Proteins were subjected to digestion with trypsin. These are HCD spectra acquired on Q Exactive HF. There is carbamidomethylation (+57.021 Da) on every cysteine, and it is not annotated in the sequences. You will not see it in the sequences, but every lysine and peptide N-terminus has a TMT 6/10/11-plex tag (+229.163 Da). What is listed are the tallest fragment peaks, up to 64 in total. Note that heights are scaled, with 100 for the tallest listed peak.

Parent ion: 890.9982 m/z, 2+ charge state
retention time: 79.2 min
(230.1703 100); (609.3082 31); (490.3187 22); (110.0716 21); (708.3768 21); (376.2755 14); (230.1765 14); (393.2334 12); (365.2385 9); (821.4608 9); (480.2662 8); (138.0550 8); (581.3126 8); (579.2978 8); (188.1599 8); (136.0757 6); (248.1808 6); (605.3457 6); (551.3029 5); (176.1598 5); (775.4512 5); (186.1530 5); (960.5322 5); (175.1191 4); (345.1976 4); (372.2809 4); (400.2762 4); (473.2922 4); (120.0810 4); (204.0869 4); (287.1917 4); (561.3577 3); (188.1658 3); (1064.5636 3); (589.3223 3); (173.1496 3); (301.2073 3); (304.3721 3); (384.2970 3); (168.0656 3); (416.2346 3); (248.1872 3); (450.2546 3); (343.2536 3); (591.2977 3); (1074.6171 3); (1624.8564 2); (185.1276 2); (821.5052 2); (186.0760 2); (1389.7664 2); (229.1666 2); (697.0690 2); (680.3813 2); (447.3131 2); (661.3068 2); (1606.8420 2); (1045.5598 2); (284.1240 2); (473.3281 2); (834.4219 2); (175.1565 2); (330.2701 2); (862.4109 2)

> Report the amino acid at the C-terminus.
It is lysine (K).

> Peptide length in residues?
It has 12 residues.

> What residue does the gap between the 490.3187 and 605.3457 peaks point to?
Measured gap 115.0270 versus residue mass 115.0269: a match to aspartate (D).

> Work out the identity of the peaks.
{"376.2755": "y1 +K", "490.3187": "y2 +N", "605.3457": "y3 +D", "775.4512": "y5 +GL", "960.5322": "y7 +AN", "393.2334": "b1 +Y", "480.2662": "b2 +S", "609.3082": "b3 +Q(deam)", "708.3768": "b4 +V", "821.4608": "b5 +L", "473.2922": "y2-NH3", "591.2977": "b3-H2O", "1045.5598": "b8-H2O", "365.2385": "a1", "581.3126": "a3", "680.3813": "a4", "136.0757": "imm(Y)", "230.1703": "intact tag"}

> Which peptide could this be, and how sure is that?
{"YSQ(deam)VLANGLDNK": "99%"}